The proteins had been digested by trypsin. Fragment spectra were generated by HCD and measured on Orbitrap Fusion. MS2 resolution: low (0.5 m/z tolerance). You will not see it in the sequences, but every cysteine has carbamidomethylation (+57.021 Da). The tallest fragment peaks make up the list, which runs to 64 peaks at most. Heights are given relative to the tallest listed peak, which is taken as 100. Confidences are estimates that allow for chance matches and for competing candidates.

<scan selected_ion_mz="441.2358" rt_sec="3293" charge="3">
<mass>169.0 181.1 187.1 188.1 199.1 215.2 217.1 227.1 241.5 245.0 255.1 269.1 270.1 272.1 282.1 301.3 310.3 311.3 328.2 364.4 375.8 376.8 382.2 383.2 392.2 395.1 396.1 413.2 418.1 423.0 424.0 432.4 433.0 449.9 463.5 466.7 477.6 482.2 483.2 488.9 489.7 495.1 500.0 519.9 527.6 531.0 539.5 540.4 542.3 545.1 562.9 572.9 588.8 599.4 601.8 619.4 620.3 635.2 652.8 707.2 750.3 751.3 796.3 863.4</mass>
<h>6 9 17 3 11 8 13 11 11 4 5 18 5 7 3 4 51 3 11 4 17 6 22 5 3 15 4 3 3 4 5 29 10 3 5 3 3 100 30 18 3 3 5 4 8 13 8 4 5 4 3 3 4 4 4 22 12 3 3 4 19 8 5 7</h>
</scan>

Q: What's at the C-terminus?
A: Arginine (R)

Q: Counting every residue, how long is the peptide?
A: Number of residues: 11.

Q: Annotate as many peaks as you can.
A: 272.1 (y2), 482.2 (y4), 619.4 (y5), 310.3 (y5++), 750.3 (y6), 375.8 (y6++), 863.4 (y7), 432.4 (y7++), 488.9 (y8++), 539.5 (y9++), 245.0 (b2), 255.1 (y2-NH3), 227.1 (b2-H2O), 328.2 (b3-H2O), 217.1 (a2), 483.2 (y4 M+1), 751.3 (y6 M+1)

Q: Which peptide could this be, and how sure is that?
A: EDTIIMHPLPR
Assignment confidence: 99%
Not ruled out: none in contention

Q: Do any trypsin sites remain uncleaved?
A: Missed cleavages: none.